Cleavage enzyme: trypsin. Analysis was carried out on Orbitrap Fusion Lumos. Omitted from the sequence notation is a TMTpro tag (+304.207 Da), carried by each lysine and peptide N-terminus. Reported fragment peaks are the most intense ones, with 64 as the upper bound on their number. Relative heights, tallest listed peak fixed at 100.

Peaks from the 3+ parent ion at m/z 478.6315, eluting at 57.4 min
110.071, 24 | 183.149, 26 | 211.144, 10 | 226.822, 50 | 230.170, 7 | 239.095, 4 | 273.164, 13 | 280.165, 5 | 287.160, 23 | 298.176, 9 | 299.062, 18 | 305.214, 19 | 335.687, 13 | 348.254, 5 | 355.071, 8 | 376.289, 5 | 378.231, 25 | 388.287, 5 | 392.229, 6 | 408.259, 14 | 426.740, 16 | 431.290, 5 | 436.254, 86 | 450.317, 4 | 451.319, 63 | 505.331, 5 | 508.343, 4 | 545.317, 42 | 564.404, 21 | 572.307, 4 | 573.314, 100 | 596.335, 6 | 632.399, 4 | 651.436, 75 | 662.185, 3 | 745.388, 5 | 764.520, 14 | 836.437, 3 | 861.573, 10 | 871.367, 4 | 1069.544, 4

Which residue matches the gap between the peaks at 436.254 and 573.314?
A residue mass of 137.059, that of histidine (H), matches the observed gap of 137.060.

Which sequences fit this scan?
MHPLSIK
Estimated probability: 0.99

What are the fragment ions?
451.319: y1 +K
564.404: y2 +I
651.436: y3 +S
764.520: y4 +L
861.573: y5 +P
431.290: y5++
436.254: b1 +M
573.314: b2 +H
287.160: b2++
335.687: b3++ +P
392.229: b4++ +L
426.740: b5-H2O++
408.259: a1
545.317: a2
183.149: internal PL-CO
211.144: internal PL
280.165: internal PLS-H2O
298.176: internal PLS
110.071: imm H
305.214: cleaved tag

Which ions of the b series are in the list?
b1, b2, b3 and b4.

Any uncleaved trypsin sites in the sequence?
None present.

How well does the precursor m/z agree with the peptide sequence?
The calculated value is m/z 478.6313, and the resulting error is +0.4 ppm.